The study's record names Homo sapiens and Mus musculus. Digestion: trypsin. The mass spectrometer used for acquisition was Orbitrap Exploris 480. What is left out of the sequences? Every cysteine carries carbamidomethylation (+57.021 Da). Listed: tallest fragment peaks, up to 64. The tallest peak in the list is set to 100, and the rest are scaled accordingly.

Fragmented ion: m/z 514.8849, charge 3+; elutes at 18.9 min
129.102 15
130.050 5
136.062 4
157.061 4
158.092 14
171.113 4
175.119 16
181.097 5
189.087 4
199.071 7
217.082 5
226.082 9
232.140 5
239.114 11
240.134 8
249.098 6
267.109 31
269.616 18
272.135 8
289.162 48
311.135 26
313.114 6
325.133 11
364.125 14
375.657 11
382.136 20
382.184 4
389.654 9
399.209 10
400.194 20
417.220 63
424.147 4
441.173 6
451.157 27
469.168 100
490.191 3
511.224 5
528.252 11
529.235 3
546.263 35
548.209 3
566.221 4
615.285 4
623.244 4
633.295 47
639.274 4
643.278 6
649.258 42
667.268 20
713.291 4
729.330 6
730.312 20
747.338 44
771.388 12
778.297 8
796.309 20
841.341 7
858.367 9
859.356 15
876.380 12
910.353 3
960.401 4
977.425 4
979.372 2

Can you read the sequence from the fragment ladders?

The precursor, m/z 514.8849 with charge state 3+, has neutral mass 1541.633 Da.

Reading from the C-terminal end, the y series starts at water plus a proton (19.018):
y1 175.119: +156.101 = R
y2 232.140: +57.021 = G
y3 289.162: +57.022 = G
y4 417.220: +128.058 = Q
y5 546.263: +129.043 = E
y6 633.295: +87.032 = S
y7 747.338: +114.043 = N
y8 876.380: +129.042 = E
y9 977.425: +101.045 = T
MH+ - last y ion: 565.22 = a stretch of undetermined residues

b series from the N-terminal end, starting value H+ (1.007):
b2 267.109: +266.102 = possibly E + H
b3 382.136: +115.027 = D
b4 469.168: +87.032 = S
b5 566.221: +97.053 = P
b6 667.268: +101.047 = T
b7 796.309: +129.041 = E
b8 910.353: +114.044 = N

The steps fix (266.102 Da)DSPTENSEQGGR, where a mass stands for residues that they leave open.

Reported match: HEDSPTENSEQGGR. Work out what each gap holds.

- HE: calculated 266.102, observed 266.102
The peptide's calculated mass is 1541.634 Da.

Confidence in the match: very strong
Annotated peaks: y1-NH3 158.092, y1 175.119, int(SE-CO) 189.087, int(SE-H2O) 199.071, int(SE) 217.082, b4-H2O^2+ 226.082, y2 232.140, a2 239.114, b2-H2O 249.098, b2 267.109, y3-NH3 272.135, y3 289.162, b6-H2O^2+ 325.133, b3-H2O 364.125, b3 382.136, b7-H2O^2+ 389.654, y4-H2O 399.209, y4-NH3 400.194, y4 417.220, a4 441.173, b4-H2O 451.157, b4 469.168, b9-H2O^2+ 490.191, y5-H2O 528.252, y5-NH3 529.235, y5 546.263, b5-H2O 548.209, b5 566.221, y6-H2O 615.285, y6 633.295, a6 639.274, b6-H2O 649.258, b6 667.268, y7-H2O 729.330, y7-NH3 730.312, y7 747.338, b7-H2O 778.297, b7 796.309, y8-H2O 858.367, y8-NH3 859.356, y8 876.380, b8 910.353, y9-NH3 960.401, y9 977.425, b9-H2O 979.372